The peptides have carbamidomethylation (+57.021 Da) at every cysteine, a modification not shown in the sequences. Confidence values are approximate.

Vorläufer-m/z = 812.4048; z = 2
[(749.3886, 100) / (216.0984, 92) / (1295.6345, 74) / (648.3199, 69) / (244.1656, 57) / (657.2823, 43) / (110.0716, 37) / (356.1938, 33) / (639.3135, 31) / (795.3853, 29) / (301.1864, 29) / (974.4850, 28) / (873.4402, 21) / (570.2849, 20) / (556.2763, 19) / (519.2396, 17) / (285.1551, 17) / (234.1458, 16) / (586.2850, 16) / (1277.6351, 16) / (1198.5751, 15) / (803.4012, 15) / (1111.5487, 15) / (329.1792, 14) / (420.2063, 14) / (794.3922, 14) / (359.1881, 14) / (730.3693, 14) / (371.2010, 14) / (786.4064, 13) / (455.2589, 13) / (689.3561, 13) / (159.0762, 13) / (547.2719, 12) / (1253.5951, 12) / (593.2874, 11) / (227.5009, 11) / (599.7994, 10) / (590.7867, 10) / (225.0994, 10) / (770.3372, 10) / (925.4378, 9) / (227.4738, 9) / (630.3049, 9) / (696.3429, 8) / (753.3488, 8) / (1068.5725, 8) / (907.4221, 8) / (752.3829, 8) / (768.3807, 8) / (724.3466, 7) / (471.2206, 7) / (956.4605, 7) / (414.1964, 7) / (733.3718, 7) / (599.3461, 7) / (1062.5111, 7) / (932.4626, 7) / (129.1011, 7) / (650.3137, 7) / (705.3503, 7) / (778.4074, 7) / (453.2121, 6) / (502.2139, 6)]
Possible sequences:
- SAGLPSHTSSISQHSK (firm, 99%)
PTMs: none
Precursor error: -3.8 ppm
Intensity explained: 54%
Cleavages seen: 12 of 15
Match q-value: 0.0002
Residues the ladder does not order: S1-A2, S12-Q13, S15-K16
Assignments:
234.15,y2
371.20,y3
586.29,y5
786.41,y7
873.44,y8
974.49,y9
1111.55,y10
556.28,y10++
1198.58,y11
599.80,y11++
1295.63,y12
648.32,y12++
733.37,y14++
159.08,b2
216.10,b3
329.18,b4
650.31,b7
925.44,b10
1253.60,b13
129.10,y1-H2O
956.46,y9-H2O
547.27,y10-H2O++
590.79,y11-H2O++
1277.64,y12-H2O
639.31,y12-H2O++
696.34,y13-NH3++
907.42,b10-H2O
301.19,a4
803.40,precursor-H2O++
225.10,internal SH
110.07,imm H

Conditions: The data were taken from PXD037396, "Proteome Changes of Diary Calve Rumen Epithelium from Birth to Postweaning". The sample derives from Bos taurus. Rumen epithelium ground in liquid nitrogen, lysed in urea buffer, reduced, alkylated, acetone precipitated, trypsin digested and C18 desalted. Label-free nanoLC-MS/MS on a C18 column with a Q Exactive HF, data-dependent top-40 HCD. Sample details: strain: Holstein; material: rumen epithelium. Enzyme: trypsin. Which instrument and fragmentation? Q Exactive HF and HCD.